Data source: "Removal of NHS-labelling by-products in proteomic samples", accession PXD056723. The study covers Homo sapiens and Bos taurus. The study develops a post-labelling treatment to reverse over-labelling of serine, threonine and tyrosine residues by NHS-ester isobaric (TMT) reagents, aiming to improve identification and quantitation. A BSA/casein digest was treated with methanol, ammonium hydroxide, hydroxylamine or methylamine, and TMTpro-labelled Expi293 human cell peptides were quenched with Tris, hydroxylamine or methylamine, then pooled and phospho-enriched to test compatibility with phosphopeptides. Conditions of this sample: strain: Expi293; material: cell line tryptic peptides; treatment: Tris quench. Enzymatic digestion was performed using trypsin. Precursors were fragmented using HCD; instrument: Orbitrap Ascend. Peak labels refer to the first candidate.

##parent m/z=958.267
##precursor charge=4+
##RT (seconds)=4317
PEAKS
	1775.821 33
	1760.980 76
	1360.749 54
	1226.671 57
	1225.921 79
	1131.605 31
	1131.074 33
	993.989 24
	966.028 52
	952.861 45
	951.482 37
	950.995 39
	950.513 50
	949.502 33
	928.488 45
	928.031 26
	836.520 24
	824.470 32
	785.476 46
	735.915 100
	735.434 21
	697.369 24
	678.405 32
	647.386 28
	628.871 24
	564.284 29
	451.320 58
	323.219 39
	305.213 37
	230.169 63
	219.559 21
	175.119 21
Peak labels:
175.12	y1
836.52	y5
966.03	y15 2+
1131.07	y19 2+
564.28	b3
628.87	b6 2+
678.41	b7 2+
735.92	b8 2+
950.51	b13 2+
305.21	intact tag
Proposed peptides: {"[+304.2071]-SGDIFK[+304.2071]VDVGGSEPASLSYLSFEGATK[+304.2071]R": "90%"}
Chemical formula: C153[13C]21H276N36[15N]6O53
Intensity explained: 31%
Cleavages seen: 8 of 27
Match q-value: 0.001